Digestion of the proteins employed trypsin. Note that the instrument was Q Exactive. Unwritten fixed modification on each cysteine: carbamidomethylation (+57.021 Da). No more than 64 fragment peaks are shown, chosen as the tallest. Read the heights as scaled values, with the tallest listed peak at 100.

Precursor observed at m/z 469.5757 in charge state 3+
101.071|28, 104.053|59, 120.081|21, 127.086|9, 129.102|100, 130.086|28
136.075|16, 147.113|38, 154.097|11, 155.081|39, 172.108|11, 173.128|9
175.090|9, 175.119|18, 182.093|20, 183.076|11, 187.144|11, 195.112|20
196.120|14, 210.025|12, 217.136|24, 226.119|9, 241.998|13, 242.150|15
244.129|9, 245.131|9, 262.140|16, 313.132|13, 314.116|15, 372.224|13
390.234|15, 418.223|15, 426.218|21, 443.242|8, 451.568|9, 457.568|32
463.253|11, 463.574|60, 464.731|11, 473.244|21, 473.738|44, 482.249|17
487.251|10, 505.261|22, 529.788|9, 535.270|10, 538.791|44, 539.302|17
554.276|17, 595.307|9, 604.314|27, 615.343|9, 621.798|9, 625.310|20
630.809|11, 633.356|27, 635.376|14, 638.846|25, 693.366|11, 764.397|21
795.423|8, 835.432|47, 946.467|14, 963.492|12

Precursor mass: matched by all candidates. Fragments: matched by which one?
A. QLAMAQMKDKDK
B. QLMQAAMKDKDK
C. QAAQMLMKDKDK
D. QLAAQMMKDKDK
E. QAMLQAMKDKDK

The answer is E.

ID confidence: 99%
Peak identities: 101.071 [a1+], 104.053 [immonium M], 129.102 [y1-H2O+], 130.086 [y1-NH3+], 147.113 [y1+], 172.108 [a2+], 182.093 [b2-H2O+], 183.076 [b2-NH3+], 217.136 [int(ML-CO)], 242.150 [int(LQ)], 244.129 [y2-H2O+], 245.131 [int(ML)], 262.140 [y2+], 313.132 [b3-H2O+], 314.116 [b3-NH3+], 372.224 [y3-H2O+], 390.234 [y3+], 418.223 [y7++], 426.218 [b4-H2O+], 463.574 [parent-H2O+++], 473.244 [y8-H2O++], 473.738 [y8-NH3++], 482.249 [y8++], 487.251 [y4-H2O+], 505.261 [y4+], 529.788 [y9-H2O++], 538.791 [y9++], 554.276 [b5-H2O+], 595.307 [y10-H2O++], 604.314 [y10++], 615.343 [y5-H2O+], 621.798 [b11-H2O++], 625.310 [b6-H2O+], 630.809 [b11++], 633.356 [y5+], 764.397 [y6+], 835.432 [y7+], 946.467 [y8-NH3+], 963.492 [y8+]